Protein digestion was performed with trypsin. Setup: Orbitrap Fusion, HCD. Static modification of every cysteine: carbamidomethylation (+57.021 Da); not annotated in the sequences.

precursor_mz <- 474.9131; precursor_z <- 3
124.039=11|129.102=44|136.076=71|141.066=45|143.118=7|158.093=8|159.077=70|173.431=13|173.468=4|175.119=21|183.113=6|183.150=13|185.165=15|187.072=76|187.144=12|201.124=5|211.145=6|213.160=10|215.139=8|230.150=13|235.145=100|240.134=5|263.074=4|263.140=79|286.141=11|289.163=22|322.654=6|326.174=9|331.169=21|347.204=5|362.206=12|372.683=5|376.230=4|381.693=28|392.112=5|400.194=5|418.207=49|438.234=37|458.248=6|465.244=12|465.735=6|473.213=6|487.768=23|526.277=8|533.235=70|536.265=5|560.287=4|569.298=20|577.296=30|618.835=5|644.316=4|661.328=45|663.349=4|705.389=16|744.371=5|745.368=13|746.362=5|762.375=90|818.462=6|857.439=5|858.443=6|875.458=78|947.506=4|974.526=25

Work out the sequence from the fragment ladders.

A neutral mass of 1421.717 Da follows from the precursor at m/z 474.9131 with charge 3+.

y ladder as read from the C-terminus, with water plus a proton (19.018) as the base:
y1 175.119: +156.101 = R
y ion 289.163: +114.044 = a gap consistent with N, or G + G
y ion 418.207: +129.044 = E
y ion 533.235: +115.028 = D
y ion 661.328: +128.093 = K
y ion 762.375: +101.047 = T
y ion 875.458: +113.083 = L/I
y ion 974.526: +99.068 = V
Delta mass, final y ion to intact peptide (MH+): 448.20 = a gap of unknown composition

b ladder as read from the N-terminus, with a proton (1.007) as the base:
b ion 187.072: +186.065 = perhaps W, or A + D, or E + G (order unknown)
b ion 286.141: +99.069 = V

b 286.141 plus y 974.526 differs from the neutral mass plus two protons by 163.07 = Y

Putting the steps together: [gap 186.065]VYVLTKDE[gap 114.044]R. This is not a full sequence. Mass does not tell L from I, so L stands for either.

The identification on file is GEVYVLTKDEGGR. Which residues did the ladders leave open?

The gap of 186.065 is GE, calculated 186.064.
The gap of 114.044 is GG, calculated 114.043.
The whole peptide comes to 1421.715 Da, against 1421.717 measured.

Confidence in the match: 0.99
Fragment assignments: int. VY-CO 235.145; y7 762.375; int. VY 263.140; y8 875.458; b2 187.072; imm Y 136.076; y5 533.235; a2 159.077; y4 418.207; y6 661.328; y8++ 438.234; y7++ 381.693; y9 974.526; y9++ 487.768; y3 289.163; y6++ 331.169; y1 175.119; y10++ 569.298; int. VL-CO 185.165; int. TK 230.150; int. VYV 362.206; int. LT-CO 187.144; b3 286.141; int. VL 213.160; int. LT 215.139; y1-NH3 158.093; y6-NH3++ 322.654; y8-NH3 858.443; y7-H2O 744.371; y8-H2O 857.439; y7-H2O++ 372.683; y11++ 618.835; y4-H2O 400.194; y10-H2O++ 560.287